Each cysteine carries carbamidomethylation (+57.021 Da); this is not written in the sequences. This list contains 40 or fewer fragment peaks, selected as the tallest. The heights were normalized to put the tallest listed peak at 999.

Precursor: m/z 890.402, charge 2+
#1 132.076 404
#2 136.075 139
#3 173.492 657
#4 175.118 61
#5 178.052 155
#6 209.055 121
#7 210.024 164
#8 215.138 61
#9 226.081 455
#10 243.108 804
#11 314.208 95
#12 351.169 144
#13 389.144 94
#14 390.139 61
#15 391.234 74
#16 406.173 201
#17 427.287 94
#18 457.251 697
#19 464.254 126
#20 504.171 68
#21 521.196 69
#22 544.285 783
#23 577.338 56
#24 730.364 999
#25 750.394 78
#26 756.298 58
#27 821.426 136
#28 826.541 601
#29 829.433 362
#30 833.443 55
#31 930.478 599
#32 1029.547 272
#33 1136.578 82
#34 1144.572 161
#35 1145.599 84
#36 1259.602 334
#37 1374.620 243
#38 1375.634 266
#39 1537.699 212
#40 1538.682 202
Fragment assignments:
- 175.118: y1 +R
- 457.251: y4 +PQG
- 544.285: y5 +S
- 730.364: y6 +W
- 829.433: y7 +V
- 930.478: y8 +T
- 1029.547: y9 +V
- 1144.572: y10 +D
- 1259.602: y11 +N(+0.98)
- 1374.620: y12 +D
- 1537.699: y13 +Y
- 243.108: b2 +NQ
- 406.173: b3 +Y
- 521.196: b4 +D
- 226.081: b2-NH3
- 389.144: b3-NH3
- 504.171: b4-NH3
- 136.075: immonium Y
- 1375.634: y12+i
Hits:
* NQYDN(+0.98)DVTVWSPQGR (0.99)
Modifications: deamidation on N5
Calculated monoisotopic mass: 1778.7860 Da
Bonds covered: 11 of 14
Protein's organism: Mus musculus
Measured neutral mass: 1778.789 Da

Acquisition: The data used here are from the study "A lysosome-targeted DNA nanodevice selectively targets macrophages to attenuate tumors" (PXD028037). Sample source (organism): Mus musculus. The proteins had been digested by trypsin. MS instrument: Orbitrap Fusion Lumos | fragmentation: HCD.